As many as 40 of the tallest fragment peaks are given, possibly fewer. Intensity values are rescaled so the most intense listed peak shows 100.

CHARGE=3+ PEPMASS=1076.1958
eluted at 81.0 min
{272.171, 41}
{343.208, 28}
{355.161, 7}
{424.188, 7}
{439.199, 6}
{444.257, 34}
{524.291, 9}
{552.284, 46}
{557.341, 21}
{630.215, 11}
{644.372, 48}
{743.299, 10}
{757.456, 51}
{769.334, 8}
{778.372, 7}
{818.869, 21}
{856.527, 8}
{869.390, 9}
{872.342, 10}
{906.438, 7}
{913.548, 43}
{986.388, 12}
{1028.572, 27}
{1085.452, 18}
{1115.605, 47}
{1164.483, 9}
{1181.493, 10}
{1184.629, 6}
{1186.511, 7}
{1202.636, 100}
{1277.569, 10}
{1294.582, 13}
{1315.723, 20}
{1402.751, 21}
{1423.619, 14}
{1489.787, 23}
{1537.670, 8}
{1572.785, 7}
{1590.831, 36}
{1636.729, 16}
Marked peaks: y2+ = 272.171 | y3+ = 343.208 | int PEQ = 355.161 | int YM[+15.9949]I = 424.188 | b3+ = 439.199 | y4+ = 444.257 | a4+ = 524.291 | b4+ = 552.284 | y5+ = 557.341 | int PEQC[+57.0215]D = 630.215 | y6+ = 644.372 | int PEQC[+57.0215]DI = 743.299 | y7+ = 757.456 | b12++ = 769.334 | b6+ = 778.372 | b13++ = 818.869 | y8+ = 856.527 | b14++ = 869.390 | b7+ = 906.438 | y9+ = 913.548 | y10+ = 1028.572 | y11+ = 1115.605 | b9+ = 1181.493 | y12-H2O+ = 1184.629 | y12+ = 1202.636 | b10+ = 1294.582 | y13+ = 1315.723 | y14+ = 1402.751 | b11+ = 1423.619 | y15+ = 1489.787 | b12+ = 1537.670 | y16+ = 1590.831 | b13+ = 1636.729
Top hit: KYM[+15.9949]IPEQC[+57.0215]DIENVTSSLSSDGVLSITAPR
Certainty: near certain, 99%
Alternatives: none in contention
PTMs: oxidation on M3 and carbamidomethylation on C8
Theoretical neutral mass: 3225.5533 Da
Mass error: +3.8 ppm
Protein match: SHSP domain-containing protein (100118094, A0A7M7TCA2)
Neutral mass: 3225.566 Da
Residues the ladder does not order: K1-M3, P5-E6, C8-D9, P28-R29

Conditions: The sample comes from Nasonia vitripennis. Proteomic profiling of heads, legs and testes of Nasonia vitripennis males across four successive pupal stages (white, red-eyed white, bicolor, black nymph), with a focus on testis differentiation. Each tissue and stage was sampled as three independent pools of 64 wasps. Digest: trypsin. The instrument used was Q Exactive HF.